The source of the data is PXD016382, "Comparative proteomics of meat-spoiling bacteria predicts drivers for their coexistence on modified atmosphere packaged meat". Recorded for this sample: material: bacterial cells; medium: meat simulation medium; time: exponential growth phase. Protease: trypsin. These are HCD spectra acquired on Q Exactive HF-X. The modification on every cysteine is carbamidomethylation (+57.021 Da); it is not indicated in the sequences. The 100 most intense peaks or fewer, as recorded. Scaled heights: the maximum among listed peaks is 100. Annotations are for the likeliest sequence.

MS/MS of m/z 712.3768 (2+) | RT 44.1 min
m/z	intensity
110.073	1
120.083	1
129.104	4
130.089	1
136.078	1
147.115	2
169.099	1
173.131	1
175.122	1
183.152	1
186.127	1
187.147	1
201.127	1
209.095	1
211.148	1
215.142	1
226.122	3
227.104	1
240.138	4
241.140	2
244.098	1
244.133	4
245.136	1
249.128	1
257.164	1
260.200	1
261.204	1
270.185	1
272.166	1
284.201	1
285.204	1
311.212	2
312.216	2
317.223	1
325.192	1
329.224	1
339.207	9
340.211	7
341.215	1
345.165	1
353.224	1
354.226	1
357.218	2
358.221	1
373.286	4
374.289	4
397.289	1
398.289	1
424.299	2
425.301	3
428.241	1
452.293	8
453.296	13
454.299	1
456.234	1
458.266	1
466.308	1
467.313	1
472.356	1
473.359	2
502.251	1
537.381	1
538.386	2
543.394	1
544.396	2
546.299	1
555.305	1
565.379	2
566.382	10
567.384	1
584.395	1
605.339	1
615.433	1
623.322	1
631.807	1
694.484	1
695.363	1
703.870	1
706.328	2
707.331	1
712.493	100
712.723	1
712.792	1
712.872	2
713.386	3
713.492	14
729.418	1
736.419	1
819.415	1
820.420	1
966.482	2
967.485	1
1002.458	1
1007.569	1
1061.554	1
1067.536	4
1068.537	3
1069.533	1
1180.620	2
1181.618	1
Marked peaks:
mz,ion
147.12,y1
260.20,y2
317.22,y3
546.30,y5
706.33,y6
819.42,y7
966.48,y8
1067.54,y9
1180.62,y10
244.13,b2
357.22,b3
458.27,b4
605.34,b5
129.10,y1-18
130.09,y1-17
226.12,b2-18
227.10,b2-17
339.21,b3-18
329.22,a3
120.08,Imm-F
245.14,b2 M+1
261.20,y2 M+1
358.22,b3 M+1
707.33,y6 M+1
820.42,y7 M+1
967.49,y8 M+1
1068.54,y9 M+1
1069.53,y9 M+2
1181.62,y10 M+1
Proposed sequence: DKITFICNDGLK 0.99
PTMs: only the fixed ones
Chemical formula: C62H102N16O20S
Precursor error: +15.0 ppm
Share of listed intensity explained: 18%
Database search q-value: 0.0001
Precursor neutral mass: 1422.739 Da
Residues the ladder does not order: D1-K2, N8-D9